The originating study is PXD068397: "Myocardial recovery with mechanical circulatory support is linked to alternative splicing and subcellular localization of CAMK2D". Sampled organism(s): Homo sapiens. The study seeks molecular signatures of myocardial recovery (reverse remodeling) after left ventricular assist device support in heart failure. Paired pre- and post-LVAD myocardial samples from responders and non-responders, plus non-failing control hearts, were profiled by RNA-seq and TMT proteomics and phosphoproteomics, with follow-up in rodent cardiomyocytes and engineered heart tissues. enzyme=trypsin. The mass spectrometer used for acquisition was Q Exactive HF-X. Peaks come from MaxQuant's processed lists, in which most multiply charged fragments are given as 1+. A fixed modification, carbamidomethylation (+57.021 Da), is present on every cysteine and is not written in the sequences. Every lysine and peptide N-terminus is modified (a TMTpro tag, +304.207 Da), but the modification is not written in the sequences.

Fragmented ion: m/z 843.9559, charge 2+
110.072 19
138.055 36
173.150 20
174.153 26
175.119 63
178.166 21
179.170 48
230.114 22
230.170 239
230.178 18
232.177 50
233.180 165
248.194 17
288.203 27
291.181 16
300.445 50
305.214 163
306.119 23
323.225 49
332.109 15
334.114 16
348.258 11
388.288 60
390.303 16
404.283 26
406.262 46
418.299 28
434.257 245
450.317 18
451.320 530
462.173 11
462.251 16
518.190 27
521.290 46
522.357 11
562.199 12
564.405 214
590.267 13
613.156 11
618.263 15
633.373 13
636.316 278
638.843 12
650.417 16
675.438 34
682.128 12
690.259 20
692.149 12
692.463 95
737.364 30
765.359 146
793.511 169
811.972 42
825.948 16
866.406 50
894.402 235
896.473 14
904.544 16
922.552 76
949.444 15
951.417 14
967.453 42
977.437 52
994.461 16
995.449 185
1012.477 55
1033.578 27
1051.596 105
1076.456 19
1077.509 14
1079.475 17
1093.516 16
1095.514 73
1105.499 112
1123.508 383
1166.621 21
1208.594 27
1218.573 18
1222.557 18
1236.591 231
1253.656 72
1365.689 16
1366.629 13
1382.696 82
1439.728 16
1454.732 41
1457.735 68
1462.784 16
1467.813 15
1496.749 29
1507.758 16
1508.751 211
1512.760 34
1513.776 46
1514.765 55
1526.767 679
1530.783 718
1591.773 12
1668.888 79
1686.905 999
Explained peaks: 451.320 -> y1+ +K, 564.405 -> y2+ +I, 692.463 -> y3+ +Q, 793.511 -> y4+ +T, 922.552 -> y5+ +E, 1051.596 -> y6+ +E, 1166.621 -> y7+ +D, 1253.656 -> y8+ +S, 434.257 -> b1+ +E, 521.290 -> b2+ +S, 636.316 -> b3+ +D, 765.359 -> b4+ +E, 894.402 -> b5+ +E, 995.449 -> b6+ +T, 1123.508 -> b7+ +Q, 1236.591 -> b8+ +I, 675.438 -> y3-NH3+, 904.544 -> y5-H2O+, 1033.578 -> y6-H2O+, 977.437 -> b6-H2O+, 1105.499 -> b7-H2O+, 1218.573 -> b8-H2O+, 406.262 -> a1+, 737.364 -> a4+, 866.406 -> a5+, 967.453 -> a6+, 1095.514 -> a7+, 1208.594 -> a8+, 1686.905 -> p+, 332.109 -> internal SDE, 305.214 -> tag ion
Putative peptide: ESDEETQIK, firm, 99%
Modified residues: only the fixed ones | Chemical formula: C59[13C]14H121N13[15N]4O27 | Monoisotopic mass: 1685.8969 Da | Mass error: +0.2 ppm | Matched intensity: 56% | Protein match: Apolipoprotein B-100 (APOB, P04114) | Position in protein: 4047-4055 | Order taken from the database: none